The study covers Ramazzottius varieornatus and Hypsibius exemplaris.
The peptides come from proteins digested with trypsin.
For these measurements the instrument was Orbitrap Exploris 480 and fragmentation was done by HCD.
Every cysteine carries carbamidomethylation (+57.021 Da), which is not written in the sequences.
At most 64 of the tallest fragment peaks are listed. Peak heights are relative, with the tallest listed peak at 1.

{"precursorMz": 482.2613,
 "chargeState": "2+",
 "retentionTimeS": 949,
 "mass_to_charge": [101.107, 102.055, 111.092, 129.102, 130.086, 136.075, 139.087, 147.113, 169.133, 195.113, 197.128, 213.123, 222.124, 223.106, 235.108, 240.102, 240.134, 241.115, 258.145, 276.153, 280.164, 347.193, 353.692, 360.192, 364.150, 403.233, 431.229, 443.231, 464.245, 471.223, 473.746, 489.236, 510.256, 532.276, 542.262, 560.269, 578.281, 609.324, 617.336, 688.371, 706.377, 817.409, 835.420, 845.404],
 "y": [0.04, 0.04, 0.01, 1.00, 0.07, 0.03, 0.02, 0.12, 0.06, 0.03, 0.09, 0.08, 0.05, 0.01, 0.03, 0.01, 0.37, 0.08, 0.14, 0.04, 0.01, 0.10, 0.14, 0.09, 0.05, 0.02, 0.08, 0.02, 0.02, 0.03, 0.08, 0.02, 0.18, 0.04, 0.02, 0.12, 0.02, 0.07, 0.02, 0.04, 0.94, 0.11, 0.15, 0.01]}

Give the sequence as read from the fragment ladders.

A precursor at m/z 482.2613 with charge 2+ means a neutral mass of 962.508 Da.

y series, C-terminal residue first, counted from water plus a proton (19.018):
y1 147.113: +128.095 = K
y2 276.153: +129.040 = E
y3 347.193: +71.040 = A
y4 510.256: +163.063 = Y
y5 609.324: +99.068 = V
y6 706.377: +97.053 = P
y7 835.420: +129.043 = E
Taking the last y ion from MH+ leaves 128.10 = K

From the N-terminus, the b series, with one proton (1.007) as its origin:
b2 258.145: +257.138 = a gap, perhaps E + K, or R + T
b 617.336: +359.191 = residues not identified by this step
b 688.371: +71.035 = A
b 817.409: +129.038 = E
How far from the last b ion to MH+ minus water? 128.10 = K

The spectrum is assigned to KEPVYAEK, calculated mass 962.507 Da.

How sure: very high
Peaks accounted for:
147.11	y1
276.15	y2
347.19	y3
510.26	y4
609.32	y5
706.38	y6
353.69	y6++
835.42	y7
258.15	b2
617.34	b5
688.37	b6
817.41	b7
129.10	y1-H2O
130.09	y1-NH3
240.13	b2-H2O
241.12	b2-NH3
101.11	a1
473.75	p-NH3++
169.13	internal-PV-CO
197.13	internal-PV
235.11	internal-YA
360.19	internal-PVY
364.15	internal-YAE
431.23	internal-PVYA
489.24	internal-EPVY
560.27	internal-PVYAE
102.06	imm E
136.08	imm Y